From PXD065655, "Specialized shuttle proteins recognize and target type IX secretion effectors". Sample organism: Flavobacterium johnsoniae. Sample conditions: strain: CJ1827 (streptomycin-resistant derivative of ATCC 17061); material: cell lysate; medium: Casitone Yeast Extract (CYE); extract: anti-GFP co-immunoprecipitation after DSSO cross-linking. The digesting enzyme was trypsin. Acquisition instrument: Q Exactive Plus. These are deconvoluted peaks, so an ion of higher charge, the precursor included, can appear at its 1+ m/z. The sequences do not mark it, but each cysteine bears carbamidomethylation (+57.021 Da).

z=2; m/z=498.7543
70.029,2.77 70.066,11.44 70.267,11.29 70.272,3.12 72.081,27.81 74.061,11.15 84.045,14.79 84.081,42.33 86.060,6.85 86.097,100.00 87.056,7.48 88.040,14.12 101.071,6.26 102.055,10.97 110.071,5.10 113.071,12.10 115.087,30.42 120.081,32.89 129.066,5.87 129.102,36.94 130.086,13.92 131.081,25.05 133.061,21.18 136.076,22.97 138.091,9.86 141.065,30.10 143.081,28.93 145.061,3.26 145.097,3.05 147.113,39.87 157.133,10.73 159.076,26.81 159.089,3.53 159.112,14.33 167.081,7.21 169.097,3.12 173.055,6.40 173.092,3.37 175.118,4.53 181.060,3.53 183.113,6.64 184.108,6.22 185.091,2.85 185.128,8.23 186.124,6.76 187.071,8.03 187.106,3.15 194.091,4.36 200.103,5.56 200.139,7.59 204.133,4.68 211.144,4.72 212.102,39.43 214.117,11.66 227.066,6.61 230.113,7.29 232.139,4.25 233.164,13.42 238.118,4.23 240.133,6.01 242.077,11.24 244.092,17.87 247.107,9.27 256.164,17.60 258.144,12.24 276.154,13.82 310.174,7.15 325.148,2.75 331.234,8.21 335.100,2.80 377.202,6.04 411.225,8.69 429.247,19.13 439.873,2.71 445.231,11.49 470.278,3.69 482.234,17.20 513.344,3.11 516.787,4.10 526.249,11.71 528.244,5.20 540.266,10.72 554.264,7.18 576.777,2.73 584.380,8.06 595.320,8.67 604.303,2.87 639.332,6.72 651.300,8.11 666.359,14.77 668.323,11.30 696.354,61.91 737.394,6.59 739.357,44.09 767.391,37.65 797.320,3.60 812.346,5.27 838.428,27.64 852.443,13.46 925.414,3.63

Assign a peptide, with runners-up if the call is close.
GTAAGLDTYK
Estimated probability: 0.99

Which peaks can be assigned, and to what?
74.061: Imm-T
84.081: Imm-K-NH3
86.097: Imm-L/I
88.040: Imm-D
129.102: y1-H2O
130.086: y1-NH3
131.081: a2
136.076: Imm-Y
141.065: b2-H2O
147.113: y1
159.076: b2
200.103: internal AAG
212.102: b3-H2O
230.113: b3
310.174: y2
411.225: y3
526.249: y4
639.332: y5
696.354: y6
767.391: y7
838.428: y8

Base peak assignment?
The peak at m/z 86.097 is Imm-L/I: the immonium ion of leucine or isoleucine.

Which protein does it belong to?
CubicO group peptidase, beta-lactamase class C family (SAMN05444388_11120, A0A1M5T7T5), residues 383 to 392; number of other genes with the same peptide: 1.